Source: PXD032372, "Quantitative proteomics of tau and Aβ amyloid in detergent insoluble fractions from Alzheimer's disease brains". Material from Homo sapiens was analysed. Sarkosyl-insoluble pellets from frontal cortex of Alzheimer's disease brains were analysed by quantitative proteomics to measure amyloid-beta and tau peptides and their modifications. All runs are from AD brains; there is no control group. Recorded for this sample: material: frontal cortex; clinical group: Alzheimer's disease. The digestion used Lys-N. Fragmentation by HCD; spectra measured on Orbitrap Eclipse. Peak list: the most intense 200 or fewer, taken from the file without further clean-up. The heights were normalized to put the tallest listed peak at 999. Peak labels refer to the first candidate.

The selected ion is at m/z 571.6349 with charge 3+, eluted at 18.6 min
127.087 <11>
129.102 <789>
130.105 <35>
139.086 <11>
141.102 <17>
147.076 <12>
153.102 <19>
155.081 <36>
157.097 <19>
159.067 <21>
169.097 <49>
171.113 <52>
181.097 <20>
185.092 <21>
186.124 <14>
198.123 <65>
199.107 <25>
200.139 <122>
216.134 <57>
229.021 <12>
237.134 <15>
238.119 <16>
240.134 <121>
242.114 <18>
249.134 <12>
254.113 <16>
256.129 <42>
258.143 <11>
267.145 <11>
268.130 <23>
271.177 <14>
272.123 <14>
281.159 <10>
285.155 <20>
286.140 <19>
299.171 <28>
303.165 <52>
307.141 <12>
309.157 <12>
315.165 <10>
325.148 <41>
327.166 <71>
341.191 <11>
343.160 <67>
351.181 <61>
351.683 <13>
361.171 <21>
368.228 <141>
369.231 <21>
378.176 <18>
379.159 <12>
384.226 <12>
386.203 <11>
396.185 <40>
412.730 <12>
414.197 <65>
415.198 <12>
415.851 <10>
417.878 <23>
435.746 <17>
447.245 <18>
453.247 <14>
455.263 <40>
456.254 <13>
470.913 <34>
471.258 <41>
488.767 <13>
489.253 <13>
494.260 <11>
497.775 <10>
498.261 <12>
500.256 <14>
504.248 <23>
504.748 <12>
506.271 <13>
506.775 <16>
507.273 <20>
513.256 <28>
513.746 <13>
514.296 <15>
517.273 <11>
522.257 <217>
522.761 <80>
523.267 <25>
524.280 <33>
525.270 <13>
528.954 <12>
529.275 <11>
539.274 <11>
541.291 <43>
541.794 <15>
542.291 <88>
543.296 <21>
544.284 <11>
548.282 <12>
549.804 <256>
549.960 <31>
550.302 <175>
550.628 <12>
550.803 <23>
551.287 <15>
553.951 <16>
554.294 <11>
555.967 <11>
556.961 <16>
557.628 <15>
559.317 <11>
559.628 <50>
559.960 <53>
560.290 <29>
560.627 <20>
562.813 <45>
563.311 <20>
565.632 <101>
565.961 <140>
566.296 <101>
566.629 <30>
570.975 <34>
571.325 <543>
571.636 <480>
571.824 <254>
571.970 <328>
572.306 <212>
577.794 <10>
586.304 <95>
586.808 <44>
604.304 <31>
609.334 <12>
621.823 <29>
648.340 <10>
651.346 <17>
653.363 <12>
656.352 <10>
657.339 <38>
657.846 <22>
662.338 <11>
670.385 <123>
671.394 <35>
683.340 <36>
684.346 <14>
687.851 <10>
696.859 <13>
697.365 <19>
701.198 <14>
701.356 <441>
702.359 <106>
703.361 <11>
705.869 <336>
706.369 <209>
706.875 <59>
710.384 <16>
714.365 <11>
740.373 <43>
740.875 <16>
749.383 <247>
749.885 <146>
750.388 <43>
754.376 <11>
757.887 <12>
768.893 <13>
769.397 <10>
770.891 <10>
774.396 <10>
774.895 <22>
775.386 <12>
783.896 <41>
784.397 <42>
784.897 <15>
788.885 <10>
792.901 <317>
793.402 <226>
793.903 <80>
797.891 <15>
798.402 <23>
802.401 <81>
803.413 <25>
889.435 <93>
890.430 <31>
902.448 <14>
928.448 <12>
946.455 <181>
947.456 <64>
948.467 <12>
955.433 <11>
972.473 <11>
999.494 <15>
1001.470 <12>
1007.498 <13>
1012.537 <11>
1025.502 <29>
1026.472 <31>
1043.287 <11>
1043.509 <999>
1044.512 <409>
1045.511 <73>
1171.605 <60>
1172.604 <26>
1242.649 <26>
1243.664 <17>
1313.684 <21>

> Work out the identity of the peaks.
361.171	y4
517.273	y5 +R
604.304	y6 +S
701.356	y7 +P
351.181	y7^2
802.401	y8 +T
889.435	y9 +S
946.455	y10 +G
1043.509	y11 +P
522.257	y11^2
1171.605	y12 +K
586.304	y12^2
1242.649	y13 +A
621.823	y13^2
1313.684	y14 +A
657.339	y14^2
705.869	y15^2 +P
470.913	y15^3
749.383	y16^2 +S
792.901	y17^2 +S
216.134	b2 +KS
303.165	b3 +S
471.258	b5 +PA
542.291	b6 +A
670.385	b7 +K
384.226	b8^2 +P
412.730	b9^2 +G
456.254	b10^2 +S
1012.537	b11 +T
506.775	b11^2
343.160	y4-H2O
683.340	y7-H2O
928.448	y10-H2O
1025.502	y11-H2O
1026.472	y11-NH3
513.256	y11-H2O^2
513.746	y11-NH3^2
577.794	y12-NH3^2
648.340	y14-H2O^2
696.859	y15-H2O^2
740.373	y16-H2O^2
783.896	y17-H2O^2
198.123	b2-H2O
199.107	b2-NH3
285.155	b3-H2O
286.140	b3-NH3
453.247	b5-H2O
524.280	b6-H2O
525.270	b6-NH3
653.363	b7-NH3
447.245	b10-H2O^2
498.261	b11-NH3^2
514.296	a6
565.632	prec-H2O^3
565.961	prec-NH3^3
571.636	prec^3
127.087	int. PG-CO
141.102	int. PA-CO
155.081	int. PG
157.097	int. SP-CO
169.097	int. PA
185.092	int. SP
200.139	int. AK
238.119	int. SPA-H2O
240.134	int. PAA
242.114	int. PGS
254.113	int. SSP-H2O
256.129	int. SPA
271.177	int. AAK
272.123	int. SSP
327.166	int. SPAA
341.191	int. PSR
368.228	int. PAAK
351.683	y7^2+i
369.231	int. PAAK+i
507.273	b11^2+i
522.761	y11^2+i
523.267	y11^2+2i
543.296	b6+i
566.296	prec-NH3^3+i
566.629	prec-NH3^3+2i
571.970	prec^3+i
572.306	prec^3+2i
586.808	y12^2+i
657.846	y14^2+i
671.394	b7+i
684.346	y7-H2O+i
697.365	y15-H2O^2+i
702.359	y7+i
703.361	y7+2i
706.369	y15^2+i
706.875	y15^2+2i
740.875	y16-H2O^2+i
749.885	y16^2+i
750.388	y16^2+2i
784.397	y17-H2O^2+i
784.897	y17-H2O^2+2i
793.402	y17^2+i
793.903	y17^2+2i
947.456	y10+i
948.467	y10+2i
1044.512	y11+i
1045.511	y11+2i
1172.604	y12+i

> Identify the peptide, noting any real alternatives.
KSSPAAKPGSTPSRPSSA - 0.99